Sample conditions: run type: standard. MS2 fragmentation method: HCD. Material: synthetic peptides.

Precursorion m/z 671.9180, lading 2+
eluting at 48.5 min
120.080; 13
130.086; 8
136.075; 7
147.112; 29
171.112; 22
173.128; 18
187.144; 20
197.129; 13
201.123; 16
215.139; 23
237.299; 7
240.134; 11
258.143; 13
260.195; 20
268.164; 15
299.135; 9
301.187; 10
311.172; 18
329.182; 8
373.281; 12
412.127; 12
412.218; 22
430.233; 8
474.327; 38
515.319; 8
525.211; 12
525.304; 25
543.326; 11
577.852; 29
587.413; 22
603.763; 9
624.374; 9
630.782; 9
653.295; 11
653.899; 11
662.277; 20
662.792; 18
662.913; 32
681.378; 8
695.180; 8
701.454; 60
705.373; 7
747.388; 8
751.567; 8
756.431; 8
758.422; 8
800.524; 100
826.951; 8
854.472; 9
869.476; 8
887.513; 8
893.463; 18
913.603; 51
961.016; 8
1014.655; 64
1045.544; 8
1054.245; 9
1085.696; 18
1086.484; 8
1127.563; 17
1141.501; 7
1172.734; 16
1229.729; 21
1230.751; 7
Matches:
1. LGSATIVNITILK (0.99)
Elemental formula: C61H111N15O18; Error: -1.3 ppm; Matched intensity: 66%; Cleavages seen: 12 of 12; Neutral mass: 1341.821 Da
Peak identities: y1-NH3 at 130.086, y1 at 147.112, b2 at 171.112, int TI-CO at 187.144, int TI-H2O at 197.129, int TI at 215.139, b3-H2O at 240.134, b3 at 258.143, y2 at 260.195, a4 at 301.187, b4-H2O at 311.172, b4 at 329.182, y3 at 373.281, b5-H2O at 412.218, b5 at 430.233, y4 at 474.327, b6-H2O at 525.304, y11-H2O 2+ at 577.852, y5 at 587.413, b7-H2O at 624.374, parent-H2O 2+ at 662.913, y6 at 701.454, b8 at 756.431, y7 at 800.524, y8 at 913.603, y9 at 1014.655, y10 at 1085.696, y11 at 1172.734, y12 at 1229.729